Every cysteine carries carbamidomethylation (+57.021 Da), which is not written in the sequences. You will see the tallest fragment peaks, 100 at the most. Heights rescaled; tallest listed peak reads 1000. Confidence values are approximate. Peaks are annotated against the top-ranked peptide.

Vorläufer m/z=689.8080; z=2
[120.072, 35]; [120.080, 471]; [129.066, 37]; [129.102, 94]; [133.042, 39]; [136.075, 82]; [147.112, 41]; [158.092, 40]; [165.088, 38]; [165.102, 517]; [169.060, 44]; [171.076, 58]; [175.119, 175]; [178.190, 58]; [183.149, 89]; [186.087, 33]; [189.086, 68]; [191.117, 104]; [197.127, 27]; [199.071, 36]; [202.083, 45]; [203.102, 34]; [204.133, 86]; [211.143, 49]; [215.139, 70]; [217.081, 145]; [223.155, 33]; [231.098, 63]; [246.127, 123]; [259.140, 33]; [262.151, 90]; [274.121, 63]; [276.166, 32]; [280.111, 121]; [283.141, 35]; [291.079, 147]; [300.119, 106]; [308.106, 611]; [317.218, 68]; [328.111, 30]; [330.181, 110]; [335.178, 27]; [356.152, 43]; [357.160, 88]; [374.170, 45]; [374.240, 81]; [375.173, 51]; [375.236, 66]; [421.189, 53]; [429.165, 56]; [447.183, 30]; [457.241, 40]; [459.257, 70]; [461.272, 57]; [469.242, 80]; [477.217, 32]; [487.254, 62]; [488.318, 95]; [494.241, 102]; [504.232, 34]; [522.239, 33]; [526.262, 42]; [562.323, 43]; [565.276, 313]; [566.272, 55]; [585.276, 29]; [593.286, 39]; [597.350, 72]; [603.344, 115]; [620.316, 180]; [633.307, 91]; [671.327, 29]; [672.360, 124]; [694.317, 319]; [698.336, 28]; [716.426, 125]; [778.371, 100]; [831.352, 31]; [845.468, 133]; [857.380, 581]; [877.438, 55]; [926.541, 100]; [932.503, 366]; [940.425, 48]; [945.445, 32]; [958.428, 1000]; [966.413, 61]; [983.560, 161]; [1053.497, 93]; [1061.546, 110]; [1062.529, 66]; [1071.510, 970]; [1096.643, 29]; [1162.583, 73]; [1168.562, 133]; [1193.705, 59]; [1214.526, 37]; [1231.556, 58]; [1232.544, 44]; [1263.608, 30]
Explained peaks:
y1 +R	175.119
y2 +T	276.166
y4 +SM	494.241
y5 +A	565.276
y5 2+	283.141
y6 +E	694.317
y7 +Y	857.380
y8 +T	958.428
y9 +L	1071.510
b2 +FC	308.106
b3 +L	421.189
b4 +T	522.239
y1-NH3	158.092
y2-NH3	259.140
y8-H2O	940.425
y9-H2O	1053.497
y10-NH3	1214.526
a2	280.111
int(LT-H2O)	197.127
int(LT)	215.139
int(CL-CO)	246.127
int(CL)	274.121
F immonium	120.080
C(cam) immonium	133.042
Y immonium	136.075
Proposed peptide: FCLTYEASMTR (confident)
Mods: only the fixed ones | Formula: C59H91N15O19S2 | Calculated mass: 1377.6057 Da | Matched intensity: 48% | Measured neutral mass: 1377.601 Da
Probable second peptide in the scan: TDTESELDLISR, charge 2, m/z 689.84; its peaks: b2 217.081, y2 262.151, y3 375.236, y4 488.318, y5 603.344, y6 716.426, y7 845.468, y8 932.503, y9 1061.546

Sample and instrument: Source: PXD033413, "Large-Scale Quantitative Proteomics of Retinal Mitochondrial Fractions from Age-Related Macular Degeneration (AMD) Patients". Sample organism: Homo sapiens. Sample details: material: retinal pigment epithelium, organelle-enriched fraction; clinical group: early AMD (Minnesota Grading System stage 2). The digestion used trypsin. Source instrument: Orbitrap Fusion Lumos.